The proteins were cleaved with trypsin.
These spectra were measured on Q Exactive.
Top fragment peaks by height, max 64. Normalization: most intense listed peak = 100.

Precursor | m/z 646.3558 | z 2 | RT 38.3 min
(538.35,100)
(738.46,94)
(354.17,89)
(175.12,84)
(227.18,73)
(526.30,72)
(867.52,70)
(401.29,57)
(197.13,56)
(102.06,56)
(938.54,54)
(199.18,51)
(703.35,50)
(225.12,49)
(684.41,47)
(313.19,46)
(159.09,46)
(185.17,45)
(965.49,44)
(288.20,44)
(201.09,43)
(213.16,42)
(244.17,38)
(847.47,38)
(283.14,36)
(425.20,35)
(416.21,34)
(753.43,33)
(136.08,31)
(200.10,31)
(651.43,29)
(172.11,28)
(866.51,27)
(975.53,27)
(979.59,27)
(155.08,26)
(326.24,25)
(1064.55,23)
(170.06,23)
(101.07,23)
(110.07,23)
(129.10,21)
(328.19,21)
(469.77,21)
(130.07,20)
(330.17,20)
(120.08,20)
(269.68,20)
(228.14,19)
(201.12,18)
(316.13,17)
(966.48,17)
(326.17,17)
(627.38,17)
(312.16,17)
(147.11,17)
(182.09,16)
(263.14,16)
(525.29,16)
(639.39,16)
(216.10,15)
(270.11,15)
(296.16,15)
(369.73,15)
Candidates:
1. [Gln->pyro-Glu]-QLEAESIHIIR (very high, 99%)
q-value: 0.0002 | Measured neutral mass: 1290.697 Da
Assignments:
(538.35,100) [y4]
(738.46,94) [y6]
(354.17,89) [b3]
(175.12,84) [y1]
(227.18,73) [?]
(526.30,72) [?]
(867.52,70) [?]
(401.29,57) [y3]
(197.13,56) [a2]
(102.06,56) [Imm-E]
(938.54,54) [y8]
(199.18,51) [?]
(703.35,50) [?]
(225.12,49) [b2]
(684.41,47) [?]
(313.19,46) [?]
(159.09,46) [?]
(185.17,45) [?]
(965.49,44) [?]
(288.20,44) [y2]
(201.09,43) [?]
(213.16,42) [?]
(244.17,38) [?]
(847.47,38) [?]
(283.14,36) [?]
(425.20,35) [b4]
(416.21,34) [?]
(753.43,33) [?]
(136.08,31) [?]
(200.10,31) [?]
(651.43,29) [y5]
(172.11,28) [?]
(866.51,27) [?]
(975.53,27) [?]
(979.59,27) [?]
(155.08,26) [?]
(326.24,25) [?]
(1064.55,23) [?]
(170.06,23) [?]
(101.07,23) [Imm-Q]
(110.07,23) [Imm-H]
(129.10,21) [?]
(328.19,21) [?]
(469.77,21) [y8^2]
(130.07,20) [?]
(330.17,20) [int ESI]
(120.08,20) [?]
(269.68,20) [?]
(228.14,19) [?]
(201.12,18) [?]
(316.13,17) [?]
(966.48,17) [?]
(326.17,17) [a3]
(627.38,17) [?]
(312.16,17) [int ESI-H2O]
(147.11,17) [?]
(182.09,16) [?]
(263.14,16) [?]
(525.29,16) [y9-H2O^2]
(639.39,16) [?]
(216.10,15) [?]
(270.11,15) [?]
(296.16,15) [?]
(369.73,15) [y6^2]
Looks chimeric with: WEQYGPELLR [z=2] - 316.13 [b2] | 627.38 [y5] | 684.41 [y6] | 847.47 [y7] | 975.53 [y8]